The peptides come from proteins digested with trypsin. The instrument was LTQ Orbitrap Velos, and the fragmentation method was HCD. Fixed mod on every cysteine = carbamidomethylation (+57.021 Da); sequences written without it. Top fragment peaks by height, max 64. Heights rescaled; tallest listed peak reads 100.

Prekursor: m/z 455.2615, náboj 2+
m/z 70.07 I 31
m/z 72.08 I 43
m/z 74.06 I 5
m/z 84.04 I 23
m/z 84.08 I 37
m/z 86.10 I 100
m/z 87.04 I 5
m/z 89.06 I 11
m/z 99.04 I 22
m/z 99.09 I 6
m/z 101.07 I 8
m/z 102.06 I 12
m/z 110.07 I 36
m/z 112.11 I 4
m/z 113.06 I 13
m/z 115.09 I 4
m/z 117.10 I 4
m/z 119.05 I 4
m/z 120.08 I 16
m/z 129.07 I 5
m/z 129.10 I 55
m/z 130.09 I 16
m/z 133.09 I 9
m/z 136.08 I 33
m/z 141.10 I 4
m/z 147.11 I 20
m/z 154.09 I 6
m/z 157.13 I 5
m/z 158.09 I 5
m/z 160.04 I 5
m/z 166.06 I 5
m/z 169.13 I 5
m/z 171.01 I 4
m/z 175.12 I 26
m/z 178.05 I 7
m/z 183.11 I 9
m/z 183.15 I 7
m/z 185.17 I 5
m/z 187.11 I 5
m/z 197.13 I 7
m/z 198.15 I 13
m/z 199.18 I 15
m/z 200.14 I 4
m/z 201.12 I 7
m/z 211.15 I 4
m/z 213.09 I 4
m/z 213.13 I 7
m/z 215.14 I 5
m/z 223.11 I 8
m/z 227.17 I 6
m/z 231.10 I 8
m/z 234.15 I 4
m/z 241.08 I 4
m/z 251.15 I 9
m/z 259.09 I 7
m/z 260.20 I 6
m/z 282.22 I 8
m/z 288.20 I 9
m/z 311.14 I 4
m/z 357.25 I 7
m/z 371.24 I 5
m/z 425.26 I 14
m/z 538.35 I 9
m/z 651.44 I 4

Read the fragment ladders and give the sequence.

In neutral form, the 2+ precursor at m/z 455.2615 has a mass of 908.508 Da.

The y series is read from the C-terminus and starts from water plus a proton (19.018):
y1 175.12: +156.10 = R
y2 288.20: +113.08 = L/I
y3 425.26: +137.06 = H
y4 538.35: +113.09 = L/I
y5 651.44: +113.09 = L/I
MH+ exceeds the last y ion by 258.08, corresponding to possibly E + E

Together the steps give {258.08}LLHLR, with each open stretch written as its mass. Leu and Ile weigh the same, so both are written L.

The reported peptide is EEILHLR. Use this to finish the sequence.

EE accounts for the 258.08 gap (calc. 258.085).
Its calculated mass is 908.508 Da, and the precursor gives 908.508.

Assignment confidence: highly likely, 95%
Ion assignments: immonium L/I 86.10, immonium H 110.07, y1 175.12, immonium E-H2O 84.04, y3 425.26, a1 102.06, y2 288.20, y4 538.35, a2 231.10, b2 259.09, y1-NH3 158.09, y5 651.44, b2-H2O 241.08